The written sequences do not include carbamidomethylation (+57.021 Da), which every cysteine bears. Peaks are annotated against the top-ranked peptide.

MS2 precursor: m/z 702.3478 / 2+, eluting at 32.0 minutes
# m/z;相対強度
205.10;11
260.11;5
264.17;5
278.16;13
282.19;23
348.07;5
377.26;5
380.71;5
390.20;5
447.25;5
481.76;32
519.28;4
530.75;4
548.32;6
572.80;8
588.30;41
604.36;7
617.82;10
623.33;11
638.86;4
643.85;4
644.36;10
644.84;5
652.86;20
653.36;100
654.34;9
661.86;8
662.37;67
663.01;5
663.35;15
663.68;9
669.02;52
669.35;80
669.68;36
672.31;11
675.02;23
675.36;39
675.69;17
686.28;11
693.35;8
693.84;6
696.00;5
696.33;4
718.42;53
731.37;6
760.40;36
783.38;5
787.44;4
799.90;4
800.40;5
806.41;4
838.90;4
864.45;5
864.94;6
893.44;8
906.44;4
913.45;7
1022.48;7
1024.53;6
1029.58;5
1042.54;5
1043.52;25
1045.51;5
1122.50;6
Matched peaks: b2 at 260.11; y2 at 282.19; b4 at 519.28; y9 2+ at 572.80; b5-H3PO4 at 588.30; p-H3PO4 2+ at 653.36; b5 at 686.28; p-H2O 2+ at 693.35; p-NH3 2+ at 693.84; y6 at 718.42; y7-H3PO4 at 787.44; b9-H3PO4 at 1024.53; b9 at 1122.50
First choice: VCPR(+6.02)S(+79.97)PPLETR(+6.02)
Certainty: long shot, 35%
Other candidates: something else - likely, 65%
Measured neutral mass: 1402.681 Da

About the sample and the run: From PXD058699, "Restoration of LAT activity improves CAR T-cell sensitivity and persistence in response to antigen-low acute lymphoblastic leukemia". The sample material stems from Homo sapiens. Proteins were digested with trypsin. Measured on Q Exactive HF-X (HCD).